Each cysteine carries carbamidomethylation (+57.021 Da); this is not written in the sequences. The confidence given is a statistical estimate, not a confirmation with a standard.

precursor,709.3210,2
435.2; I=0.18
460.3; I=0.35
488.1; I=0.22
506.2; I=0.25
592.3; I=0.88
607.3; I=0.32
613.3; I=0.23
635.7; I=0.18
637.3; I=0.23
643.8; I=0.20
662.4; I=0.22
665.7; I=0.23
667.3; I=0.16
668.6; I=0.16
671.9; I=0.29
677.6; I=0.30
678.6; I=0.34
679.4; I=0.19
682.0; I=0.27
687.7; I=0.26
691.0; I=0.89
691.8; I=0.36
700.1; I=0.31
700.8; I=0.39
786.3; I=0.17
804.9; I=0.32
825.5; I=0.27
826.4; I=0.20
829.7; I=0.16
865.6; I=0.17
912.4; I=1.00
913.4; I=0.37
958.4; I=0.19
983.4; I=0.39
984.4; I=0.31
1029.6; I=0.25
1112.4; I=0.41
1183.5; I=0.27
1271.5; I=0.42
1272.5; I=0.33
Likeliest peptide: SFAEASM[Oxidation]AM[Oxidation]ALEK (near certain)
Chemical formula: C59H96N14O22S2 | Theoretical neutral mass: 1416.6265 Da | Precursor error: +0.7 ppm | Backbone bonds with an ion: 10 of 12 | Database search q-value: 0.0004 | Taxon: Ceratopteris richardii | Measured neutral mass: 1416.627 Da
Fragment matches: b4+ (435.2), y4+ (460.3), b5-H2O+ (488.1), b5+ (506.2), y11++ (592.3), y5+ (607.3), y6+ (678.6), parent-H2O++ (700.1), y7+ (825.5), y8+ (912.4), y8+ 13C (913.4), b9+ (958.4), y9+ (983.4), y9+ 13C (984.4), b10+ (1029.6), y10+ (1112.4), y11+ (1183.5), b12+ (1271.5), b12+ 13C (1272.5)

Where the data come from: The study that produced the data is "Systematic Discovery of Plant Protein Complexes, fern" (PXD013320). Source organism: Ceratopteris richardii. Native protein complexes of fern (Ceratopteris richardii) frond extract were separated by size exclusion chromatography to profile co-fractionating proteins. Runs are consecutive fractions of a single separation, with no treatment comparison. enzyme=trypsin. The mass spectrometer was Orbitrap Fusion. The fragment scans are low resolution (about ±0.5 m/z).